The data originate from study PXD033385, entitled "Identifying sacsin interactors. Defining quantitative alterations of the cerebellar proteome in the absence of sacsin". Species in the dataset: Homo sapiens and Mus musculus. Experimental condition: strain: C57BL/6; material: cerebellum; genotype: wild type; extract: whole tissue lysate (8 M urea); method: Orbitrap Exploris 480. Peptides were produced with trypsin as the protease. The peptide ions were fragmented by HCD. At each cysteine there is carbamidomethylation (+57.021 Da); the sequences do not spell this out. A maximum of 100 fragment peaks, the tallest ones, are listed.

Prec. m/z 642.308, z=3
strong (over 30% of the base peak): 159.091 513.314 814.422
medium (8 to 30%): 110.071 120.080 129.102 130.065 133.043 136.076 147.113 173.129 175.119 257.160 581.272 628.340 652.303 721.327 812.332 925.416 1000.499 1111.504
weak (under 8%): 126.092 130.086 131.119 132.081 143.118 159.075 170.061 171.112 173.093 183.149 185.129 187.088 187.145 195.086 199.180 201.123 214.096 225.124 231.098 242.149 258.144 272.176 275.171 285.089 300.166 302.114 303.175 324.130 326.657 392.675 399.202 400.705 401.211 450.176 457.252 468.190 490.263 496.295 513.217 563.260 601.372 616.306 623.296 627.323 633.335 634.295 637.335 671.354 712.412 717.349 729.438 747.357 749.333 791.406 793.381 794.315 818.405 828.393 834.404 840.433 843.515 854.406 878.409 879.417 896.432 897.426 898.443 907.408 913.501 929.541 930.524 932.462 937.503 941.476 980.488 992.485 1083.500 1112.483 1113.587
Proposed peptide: GHEGSIACLWWDPIQR
Match confidence: confident, 99%
Mods: only the fixed ones
Theoretical neutral mass: 1923.9050 Da
Bond coverage: 12 of 15
Protein's organism: Mus musculus
Neutral mass: 1923.902 Da
Order taken from the database: G1-H2, G4-S5, P13-I14
Peak labels: H immonium (110.071), C(cam) immonium (133.043), W immonium (159.091), int(SI-CO) (173.129), y1 (175.119), int(IA) (185.129), b2 (195.086), int(SI) (201.123), int(IQ) (242.149), y4^2 (257.160), int(GSI) (258.144), int(WD) (302.114), y2 (303.175), b3 (324.130), b7^2 (326.657), y6-NH3^2 (399.202), b5-H2O (450.176), b5 (468.190), y4 (513.314), b6-H2O (563.260), b6 (581.272), y5 (628.340), b7-H2O (634.295), b7 (652.303), b8-H2O (794.315), b8 (812.332), y6 (814.422), a9 (897.426), b9-H2O (907.408), b9 (925.416), y7 (1000.499), a10 (1083.500), b10 (1111.504), y8 (1113.587)